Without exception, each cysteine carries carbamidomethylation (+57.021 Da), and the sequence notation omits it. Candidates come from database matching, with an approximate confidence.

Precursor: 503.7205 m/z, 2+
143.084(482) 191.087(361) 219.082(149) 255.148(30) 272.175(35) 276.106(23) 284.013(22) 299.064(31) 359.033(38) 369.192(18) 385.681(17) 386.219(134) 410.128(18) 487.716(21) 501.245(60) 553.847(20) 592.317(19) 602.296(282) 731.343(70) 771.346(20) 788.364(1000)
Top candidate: SMGETDNPR
Confidence: confident
Also possible: n/a
Modified residues: none | Formula: C38H63N13O17S | Monoisotopic mass: 1005.4186 Da | Cleavages seen: 6 of 8 | Protein match: Proto-oncogene c-Rel (REL, Q04864) | Position in protein: 505-513 | Species: Homo sapiens | Precursor neutral mass: 1005.426 Da | Residues the ladder does not order: S1-M2, P8-R9
Peak assignments: 272.175 = y2, 386.219 = y3, 501.245 = y4, 602.296 = y5, 731.343 = y6, 788.364 = y7, 219.082 = b2, 276.106 = b3, 255.148 = y2-17, 369.192 = y3-17, 771.346 = y7-17, 385.681 = y7-18^2+, 191.087 = a2

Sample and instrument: The origin of the sample is Homo sapiens. Fragmentation was done with HCD.